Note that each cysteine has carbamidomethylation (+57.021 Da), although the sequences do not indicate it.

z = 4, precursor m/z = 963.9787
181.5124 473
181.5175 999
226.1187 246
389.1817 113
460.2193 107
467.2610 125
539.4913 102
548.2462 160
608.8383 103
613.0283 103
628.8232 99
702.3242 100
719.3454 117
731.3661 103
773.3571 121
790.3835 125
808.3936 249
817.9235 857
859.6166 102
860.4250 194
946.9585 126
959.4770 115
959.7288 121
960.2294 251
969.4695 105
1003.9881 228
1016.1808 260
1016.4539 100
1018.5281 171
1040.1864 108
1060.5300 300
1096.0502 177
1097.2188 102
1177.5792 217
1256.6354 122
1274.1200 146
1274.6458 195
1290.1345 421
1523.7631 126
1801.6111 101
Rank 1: QPPNQATAPIQQPQYAIADADPHADGRPLAYVGPER, probability 0.90
PTMs: none
Formula: C169H258N50O54
Calculated monoisotopic mass: 3851.8979 Da
Precursor error: -3.2 ppm
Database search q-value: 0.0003
Source protein: Uncharacterized protein (CHLRE_14g631650v5, A0A2K3CYS3)
Location: 564-599
Taxon: Chlamydomonas reinhardtii
Order not shown by the fragments: Q1-P2, P3-A8, P9-I10, P13-Q14, A18-D21, P22-R36
Fragment annotation:
y15 2+: 817.92
y24 2+: 1290.13
y20 2+: 1060.53
b8: 808.39
b2: 226.12
y19 2+: 1003.99
y22 2+: 1177.58
b12: 1274.65
y24 3+: 860.43
y21 2+: 1096.05
b10: 1018.53
b5-NH3: 548.25
int. PIQQ: 467.26
b8-H2O: 790.38
b12-H2O: 1256.64
p-NH3 4+: 959.73
b7-H2O: 719.35
p-H2O 4+: 959.48
int. PQY: 389.18
int. PQYA: 460.22

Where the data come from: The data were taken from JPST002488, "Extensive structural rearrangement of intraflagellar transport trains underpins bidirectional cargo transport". Sample species: Chlamydomonas reinhardtii. Sample details: strain: CC-4422 (dhc1b-3, mt+); genotype: dhc1b-3 temperature-sensitive dynein-2 heavy chain mutant; material: cilia; treatment: 34 °C for 10 hours, in situ DSSO cross-linking; medium: Tris-acetate-phosphate (TAP); extract: DSSO cross-linked peptides, size exclusion chromatography fraction; fraction: SEC B2. Digest: trypsin. The data come from Orbitrap Eclipse.